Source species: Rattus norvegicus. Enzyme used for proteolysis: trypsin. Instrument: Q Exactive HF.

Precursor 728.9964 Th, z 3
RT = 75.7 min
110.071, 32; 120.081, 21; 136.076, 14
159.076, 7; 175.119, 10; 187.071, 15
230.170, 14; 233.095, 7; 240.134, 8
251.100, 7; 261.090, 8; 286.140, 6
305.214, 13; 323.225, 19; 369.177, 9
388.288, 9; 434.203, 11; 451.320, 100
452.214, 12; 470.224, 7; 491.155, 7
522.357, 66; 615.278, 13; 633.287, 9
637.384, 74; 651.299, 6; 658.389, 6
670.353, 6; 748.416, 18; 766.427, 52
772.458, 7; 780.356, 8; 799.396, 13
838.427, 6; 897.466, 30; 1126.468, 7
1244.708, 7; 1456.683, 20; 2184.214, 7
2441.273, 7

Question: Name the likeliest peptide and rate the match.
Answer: EGVTTYFSGDC[Carbamidomethyl]AMEDAK[TMTpro] (confidence 0.99)

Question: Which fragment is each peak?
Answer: 120.081: Imm-F, 136.076: Imm-Y, 159.076: a2, 187.071: b2, 233.095: internal ME-CO, 261.090: internal ME, 286.140: b3, 305.214: intact tag, 369.177: b4-H2O, 451.320: y1, 470.224: b5-H2O, 522.357: y2, 633.287: b6-H2O, 637.384: y3, 651.299: b6, 748.416: y4-H2O, 766.427: y4, 780.356: b7-H2O, 897.466: y5